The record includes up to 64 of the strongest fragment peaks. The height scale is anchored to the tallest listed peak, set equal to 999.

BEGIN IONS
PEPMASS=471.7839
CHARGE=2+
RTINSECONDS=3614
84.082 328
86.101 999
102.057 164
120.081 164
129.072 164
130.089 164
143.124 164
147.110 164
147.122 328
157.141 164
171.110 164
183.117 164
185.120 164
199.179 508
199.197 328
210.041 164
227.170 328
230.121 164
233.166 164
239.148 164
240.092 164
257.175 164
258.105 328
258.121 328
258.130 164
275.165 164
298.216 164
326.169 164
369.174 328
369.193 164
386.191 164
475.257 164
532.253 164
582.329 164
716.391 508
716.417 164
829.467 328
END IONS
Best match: ILALGAEQK (confident, 99%)
Mods: none
Theoretical neutral mass: 941.5546 Da
Precursor error: -1.4 ppm
Matched intensity: 39%
Cleavages seen: 7 of 8
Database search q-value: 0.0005
Observed mass: 941.553 Da
Identified fragments: 199.179 (a(2)) | 716.391 (y(7)) | 227.170 (b(2)) | 258.105 (internal GAE) | 829.467 (y(8)) | 130.089 (y(1)-NH3) | 147.110 (y(1)) | 240.092 (internal GAE-H2O) | 258.130 (y(5)-NH3 2+) | 275.165 (y(2)) | 298.216 (b(3)) | 386.191 (y(3)-H2O) | 475.257 (y(4)) | 532.253 (y(5))

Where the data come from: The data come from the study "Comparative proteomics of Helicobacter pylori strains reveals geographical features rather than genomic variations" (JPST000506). The sample: organism: Helicobacter pylori. Proteolytic enzyme: trypsin.